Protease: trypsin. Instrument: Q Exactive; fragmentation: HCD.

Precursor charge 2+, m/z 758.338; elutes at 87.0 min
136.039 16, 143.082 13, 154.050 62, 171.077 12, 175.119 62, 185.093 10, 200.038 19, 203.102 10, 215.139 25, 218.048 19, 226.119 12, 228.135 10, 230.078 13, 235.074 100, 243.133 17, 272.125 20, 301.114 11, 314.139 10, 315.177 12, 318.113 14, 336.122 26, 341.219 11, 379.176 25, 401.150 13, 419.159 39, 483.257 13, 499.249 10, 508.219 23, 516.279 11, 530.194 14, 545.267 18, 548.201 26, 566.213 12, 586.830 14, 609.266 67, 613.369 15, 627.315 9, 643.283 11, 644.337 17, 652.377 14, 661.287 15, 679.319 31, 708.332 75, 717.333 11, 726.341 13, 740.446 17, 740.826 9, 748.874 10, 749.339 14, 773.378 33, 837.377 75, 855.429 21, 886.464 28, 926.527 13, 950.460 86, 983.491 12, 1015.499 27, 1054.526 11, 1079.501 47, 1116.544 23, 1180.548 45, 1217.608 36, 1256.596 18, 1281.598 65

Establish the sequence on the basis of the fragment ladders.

The 2+ precursor at m/z 758.338 corresponds to a neutral mass of 1514.661 Da.

y-ion series, C-terminus onward, starting at 19.018 (water plus a proton):
y1 175.119: +156.101 = R
y3 379.176: +204.057 = a gap, perhaps C + T, or G + M(+15.99)
y4 508.219: +129.043 = E
y5 609.266: +101.047 = T
y6 708.332: +99.066 = V
y7 837.377: +129.045 = E
y8 950.460: +113.083 = L/I
y9 1079.501: +129.041 = E
y10 1180.548: +101.047 = T
y11 1281.598: +101.050 = T
What remains between the final y ion and the whole peptide (MH+)? 234.07 = a gap, perhaps M(+15.99) + S

With a proton (1.007) as the starting point, the b ladder from the N-terminus reads:
b2 235.074: +234.067 = a gap, perhaps C + M, or M(+15.99) + S
b3 336.122: +101.048 = T
b5 566.213: +230.091 = a gap, perhaps E + T, or M + V

Partial sequence: [gap 234.067]TTELEVTE[gap 204.057]R. Read L as L or I.

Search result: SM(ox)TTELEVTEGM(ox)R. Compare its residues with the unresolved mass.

The gap of 234.067 is SM(ox), calculated 234.067.
The gap of 204.057 is GM(ox), calculated 204.057.
The whole peptide comes to 1514.659 Da, against 1514.661 measured.

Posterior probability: 0.99
Marked peaks: b2-CH4SO+ at 171.077; y1+ at 175.119; int TT-H2O at 185.093; int TT at 203.102; int EL-CO at 215.139; b2+ at 235.074; int EL at 243.133; b3-CH4SO+ at 272.125; y3-CH4SO+ at 315.177; b3-H2O+ at 318.113; b3+ at 336.122; y3+ at 379.176; b4-H2O+ at 419.159; y4+ at 508.219; y5-CH4SO+ at 545.267; b5-H2O+ at 548.201; b5+ at 566.213; y5+ at 609.266; y6-CH4SO+ at 644.337; b6-H2O+ at 661.287; y6+ at 708.332; precursor-CH4SO++ at 726.341; precursor-H2O++ at 749.339; y7-CH4SO+ at 773.378; y7+ at 837.377; y8-CH4SO+ at 886.464; y8+ at 950.460; y9-CH4SO+ at 1015.499; y9+ at 1079.501; y10-CH4SO+ at 1116.544; y10+ at 1180.548; y11-CH4SO+ at 1217.608; y11+ at 1281.598